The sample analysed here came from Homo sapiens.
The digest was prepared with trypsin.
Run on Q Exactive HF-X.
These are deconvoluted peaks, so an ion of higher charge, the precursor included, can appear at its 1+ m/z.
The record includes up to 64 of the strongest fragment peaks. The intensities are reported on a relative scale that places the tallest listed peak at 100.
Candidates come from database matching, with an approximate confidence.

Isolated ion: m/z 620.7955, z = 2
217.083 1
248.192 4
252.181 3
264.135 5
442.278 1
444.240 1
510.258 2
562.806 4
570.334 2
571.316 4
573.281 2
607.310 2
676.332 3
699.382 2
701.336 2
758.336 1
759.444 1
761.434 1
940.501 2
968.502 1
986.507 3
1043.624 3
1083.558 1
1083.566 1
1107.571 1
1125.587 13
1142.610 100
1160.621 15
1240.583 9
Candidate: RAFS[Phospho]EQGPLR
Confidence: 0.90
Modifications: phosphorylation on S4 | Error: +0.3 ppm | Backbone bonds with an ion: 3 of 9 | From protein: Folliculin-interacting protein 1 (FNIP1, Q8TF40) | Position in protein: 217-226 | Taxon: Homo sapiens | Observed mass: 1239.576 Da
Assigned peaks: 442.278: y4, 444.240: b4-H3PO4, 570.334: y5, 573.281: b5-H3PO4, 699.382: y6, 701.336: b6-H3PO4, 968.502: b9-H3PO4, 986.507: y9-H3PO4, 1240.583: p